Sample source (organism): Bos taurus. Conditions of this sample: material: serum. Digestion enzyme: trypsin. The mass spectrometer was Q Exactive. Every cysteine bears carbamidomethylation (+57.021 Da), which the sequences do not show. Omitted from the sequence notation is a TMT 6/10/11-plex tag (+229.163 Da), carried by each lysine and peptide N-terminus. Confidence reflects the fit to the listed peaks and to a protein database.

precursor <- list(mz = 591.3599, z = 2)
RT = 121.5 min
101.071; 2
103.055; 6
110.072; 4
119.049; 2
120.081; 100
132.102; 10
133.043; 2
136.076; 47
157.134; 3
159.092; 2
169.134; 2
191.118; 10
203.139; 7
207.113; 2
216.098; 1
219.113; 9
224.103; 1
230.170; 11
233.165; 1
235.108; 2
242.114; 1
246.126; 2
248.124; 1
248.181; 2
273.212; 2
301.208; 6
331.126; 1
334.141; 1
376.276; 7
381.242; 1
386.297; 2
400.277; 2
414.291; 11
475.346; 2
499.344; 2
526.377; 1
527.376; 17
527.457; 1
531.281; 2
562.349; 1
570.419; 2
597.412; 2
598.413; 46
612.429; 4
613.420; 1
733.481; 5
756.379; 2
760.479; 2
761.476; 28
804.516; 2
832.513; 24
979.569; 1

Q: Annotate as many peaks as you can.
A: 120.081 (imm(F)), 132.102 (y1), 136.076 (imm(Y)), 191.118 (internal-AF-CO), 203.139 (y2), 207.113 (internal-AY-CO), 219.113 (internal-AF), 230.170 (cleaved tag), 235.108 (internal-AY), 273.212 (a1), 301.208 (b1), 386.297 (a2), 414.291 (b2), 527.376 (b3), 570.419 (a4), 598.413 (b4), 733.481 (a5), 761.476 (b5), 804.516 (a6), 832.513 (b6)

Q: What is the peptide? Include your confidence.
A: ALLAYAFAL (confidence 0.99)

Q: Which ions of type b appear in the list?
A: b1, b2, b3, b4, b5 and b6.

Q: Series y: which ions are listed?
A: y1 and y2.

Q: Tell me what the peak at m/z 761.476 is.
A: The signal at m/z 761.476 corresponds to b5, namely the first 5 residues (ALLAY), charge 1+.